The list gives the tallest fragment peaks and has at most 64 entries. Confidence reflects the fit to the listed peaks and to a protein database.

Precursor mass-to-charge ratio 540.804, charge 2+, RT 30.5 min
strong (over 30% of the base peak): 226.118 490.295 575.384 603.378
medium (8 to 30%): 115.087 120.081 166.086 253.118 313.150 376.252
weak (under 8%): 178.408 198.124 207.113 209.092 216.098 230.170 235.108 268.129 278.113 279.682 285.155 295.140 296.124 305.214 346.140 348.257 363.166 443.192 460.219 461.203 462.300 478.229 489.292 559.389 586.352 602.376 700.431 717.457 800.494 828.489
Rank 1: [TMTpro]-ANLPQSF 99%
Mods: a TMTpro tag on the N-terminus | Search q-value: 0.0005 | From protein: Filamin-A (FLNA, P21333) | Protein positions: 1465-1471 | Species: Homo sapiens | Specificity: one end was not made by the enzyme | Order not fixed by the main ion series: none
Fragment annotation: {"603.378": "b3", "490.295": "b2", "575.384": "a3", "226.118": "int(PQ)", "253.118": "y2", "166.086": "y1", "376.252": "b1", "120.081": "immonium F", "313.150": "int(PQS)", "828.489": "b5", "461.203": "y4-NH3", "198.124": "int(PQ-CO)", "478.229": "y4", "462.300": "a2", "295.140": "int(PQS-H2O)", "235.108": "y2-H2O", "800.494": "a5", "460.219": "y4-H2O", "363.166": "y3-H2O", "305.214": "tag ion", "700.431": "b4", "348.257": "a1", "586.352": "b3-NH3", "216.098": "int(QS)"}

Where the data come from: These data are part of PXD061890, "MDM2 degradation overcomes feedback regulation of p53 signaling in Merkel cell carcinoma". Taxon: Homo sapiens. Protease: trypsin. Acquisition details: instrument Orbitrap Fusion Lumos, fragmentation HCD.